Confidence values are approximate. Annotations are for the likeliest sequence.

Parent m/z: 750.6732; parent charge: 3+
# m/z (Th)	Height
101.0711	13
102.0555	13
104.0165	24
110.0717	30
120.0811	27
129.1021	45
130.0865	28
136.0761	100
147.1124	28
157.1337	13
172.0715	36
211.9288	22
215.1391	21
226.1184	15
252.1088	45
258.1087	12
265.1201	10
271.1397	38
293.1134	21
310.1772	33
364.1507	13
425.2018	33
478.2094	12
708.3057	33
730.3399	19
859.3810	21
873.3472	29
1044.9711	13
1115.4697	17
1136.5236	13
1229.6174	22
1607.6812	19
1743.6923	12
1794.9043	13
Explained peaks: 147.1124: y1 +K; 310.1772: y2 +Y; 425.2018: y3 +D; 730.3399: y6 +AYA; 859.3810: y7 +E; 252.1088: b2 +HN; 873.3472: b7; 1115.4697: b9 +IE; 129.1021: y1-H2O; 130.0865: y1-NH3; 708.3057: b6-H2O; 265.1201: int(YE-CO); 293.1134: int(YE); 364.1507: int(YEA); 102.0555: E immonium; 110.0717: H immonium; 120.0811: F immonium; 136.0761: Y immonium
Proposed peptides: {"HNPEFTM(ox)IELYEAYADYK": "high"}
Modified residues: oxidation on M7 | Calculated monoisotopic mass: 2248.9987 Da | Matched intensity: 65%

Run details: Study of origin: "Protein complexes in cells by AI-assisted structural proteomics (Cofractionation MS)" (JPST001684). The origin of the sample is Bacillus subtilis subsp. subtilis str. 168. Recorded for this sample: strain: 168. Digestion enzyme: trypsin. The instrument used was Q Exactive.